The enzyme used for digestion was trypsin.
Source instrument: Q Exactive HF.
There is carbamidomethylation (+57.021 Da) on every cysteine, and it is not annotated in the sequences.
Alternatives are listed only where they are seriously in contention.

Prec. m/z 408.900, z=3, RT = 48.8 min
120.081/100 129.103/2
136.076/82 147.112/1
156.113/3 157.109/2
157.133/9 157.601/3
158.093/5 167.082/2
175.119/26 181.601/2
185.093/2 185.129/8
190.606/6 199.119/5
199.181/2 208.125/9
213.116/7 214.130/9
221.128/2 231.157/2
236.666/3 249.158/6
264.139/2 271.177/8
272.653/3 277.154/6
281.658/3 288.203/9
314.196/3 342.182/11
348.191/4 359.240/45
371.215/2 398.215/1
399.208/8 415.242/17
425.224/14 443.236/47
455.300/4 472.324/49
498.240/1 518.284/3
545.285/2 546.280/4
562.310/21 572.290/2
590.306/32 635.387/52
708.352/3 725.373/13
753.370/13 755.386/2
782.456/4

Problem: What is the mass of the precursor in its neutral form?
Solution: First m/z − 1.00728, then × 3: 1223.678 Da.

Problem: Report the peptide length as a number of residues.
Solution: The peptide has 10 residues.

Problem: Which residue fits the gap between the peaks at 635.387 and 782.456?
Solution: With a residue mass of 147.068, phenylalanine (F) matches the gap of 147.069.

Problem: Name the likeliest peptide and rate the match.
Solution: RGQTFYLAIR
Chance of being right: 99%

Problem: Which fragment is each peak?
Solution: y1 (175.12), y2 (288.20), y3 (359.24), y4 (472.32), y4(2+) (236.67), y5 (635.39), y6 (782.46), b2 (214.13), b4 (443.24), b5 (590.31), b6 (753.37), y1-H2O (157.11), y1-NH3 (158.09), y2-NH3 (271.18), y4-NH3 (455.30), b4-H2O (425.22), b4-H2O(2+) (213.12), b5-H2O (572.29), a3 (314.20), a4 (415.24), a5 (562.31), a6 (725.37), internal LA-CO (157.13), internal LA (185.13), internal YL-CO (249.16), internal YL (277.15), internal YLA (348.19), imm. F (120.08), imm. Y (136.08)

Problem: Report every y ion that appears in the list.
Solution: y1, y2, y3, y4, y5 and y6.

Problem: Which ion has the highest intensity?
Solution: The peak at m/z 120.081 belongs to imm. F, i.e. the immonium ion of phenylalanine.

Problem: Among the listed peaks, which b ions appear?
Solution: b2, b4, b5 and b6.